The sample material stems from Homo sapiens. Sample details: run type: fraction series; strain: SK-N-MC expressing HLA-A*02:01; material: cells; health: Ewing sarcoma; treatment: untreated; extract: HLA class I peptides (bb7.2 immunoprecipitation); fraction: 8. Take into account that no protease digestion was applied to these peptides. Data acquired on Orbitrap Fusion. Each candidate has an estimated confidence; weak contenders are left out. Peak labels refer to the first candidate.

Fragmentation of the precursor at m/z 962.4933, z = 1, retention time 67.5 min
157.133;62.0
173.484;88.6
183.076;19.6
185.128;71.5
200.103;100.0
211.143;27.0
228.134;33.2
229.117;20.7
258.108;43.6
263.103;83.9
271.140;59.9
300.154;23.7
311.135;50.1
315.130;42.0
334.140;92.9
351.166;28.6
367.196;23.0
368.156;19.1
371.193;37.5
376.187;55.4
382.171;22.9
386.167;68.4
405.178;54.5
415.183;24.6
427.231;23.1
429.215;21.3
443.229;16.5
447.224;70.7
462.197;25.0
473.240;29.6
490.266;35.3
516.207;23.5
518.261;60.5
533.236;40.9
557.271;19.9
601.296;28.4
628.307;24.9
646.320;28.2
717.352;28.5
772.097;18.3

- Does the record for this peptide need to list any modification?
  No.

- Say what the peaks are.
  185.128 = b2, 447.224 = b4, 518.261 = b5, 646.320 = b6, 717.352 = b7, 228.134 = y2-H2O, 427.231 = y4-H2O, 429.215 = b4-H2O, 628.307 = b6-H2O, 157.133 = a2, 490.266 = a5, 271.140 = internal-AQA, 315.130 = internal-DAQ, 334.140 = internal-FDA, 376.187 = internal-LFD, 386.167 = internal-DAQA, 462.197 = internal-FDAQ

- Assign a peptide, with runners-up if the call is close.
  ALFDAQAQV - 98%

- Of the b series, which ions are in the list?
  b2, b4, b5, b6 and b7.